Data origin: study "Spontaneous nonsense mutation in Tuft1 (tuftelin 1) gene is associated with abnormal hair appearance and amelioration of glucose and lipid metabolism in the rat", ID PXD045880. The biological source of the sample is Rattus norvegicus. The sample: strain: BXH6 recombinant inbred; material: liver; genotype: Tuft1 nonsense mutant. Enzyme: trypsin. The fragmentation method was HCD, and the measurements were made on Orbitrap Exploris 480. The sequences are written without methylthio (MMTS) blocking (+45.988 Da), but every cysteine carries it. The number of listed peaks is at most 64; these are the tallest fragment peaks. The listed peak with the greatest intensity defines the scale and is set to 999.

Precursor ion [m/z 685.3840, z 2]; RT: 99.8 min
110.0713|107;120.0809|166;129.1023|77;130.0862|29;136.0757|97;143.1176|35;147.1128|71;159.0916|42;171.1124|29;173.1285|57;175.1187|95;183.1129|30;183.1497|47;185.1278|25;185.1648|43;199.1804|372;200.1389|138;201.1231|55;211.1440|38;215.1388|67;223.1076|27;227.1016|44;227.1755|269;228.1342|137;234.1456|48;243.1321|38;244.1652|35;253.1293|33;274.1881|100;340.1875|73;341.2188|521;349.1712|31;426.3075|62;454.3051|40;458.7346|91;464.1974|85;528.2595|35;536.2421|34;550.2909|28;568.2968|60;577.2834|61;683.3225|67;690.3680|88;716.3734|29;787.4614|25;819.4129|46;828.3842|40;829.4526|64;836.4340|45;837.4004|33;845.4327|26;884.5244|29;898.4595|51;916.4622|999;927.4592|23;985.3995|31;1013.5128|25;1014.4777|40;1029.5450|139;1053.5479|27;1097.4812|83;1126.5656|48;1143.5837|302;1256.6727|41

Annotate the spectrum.
y8+ 916.4622, b3+ 341.2188, a2+ 199.1804, y10+ 1143.5837, b2+ 227.1755, y9+ 1029.5450, internal LN-CO 200.1389, internal LN 228.1342, y8++ 458.7346, y6+ 690.3680, y4+ 464.1974, y1-H2O+ 129.1023, internal LPE 340.1875, y1+ 147.1128, internal PELIDD 683.3225, internal EL-CO 215.1388, a4+ 426.3075, y5+ 577.2834, internal PELID 568.2968, y8-H2O+ 898.4595, y2+ 234.1456, y10-NH3+ 1126.5656, internal LP-CO 183.1497, y7+ 819.4129, internal PE 227.1016, y11+ 1256.6727, b4+ 454.3051, internal LP 211.1440, internal EL 243.1321, y3+ 349.1712, y1-NH3+ 130.0862

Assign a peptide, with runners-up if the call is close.
1. ILNLPELIDDSK (almost certain)

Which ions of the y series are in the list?
y1, y2, y3, y4, y5, y6, y7, y8, y9, y10 and y11.

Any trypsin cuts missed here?
None were missed.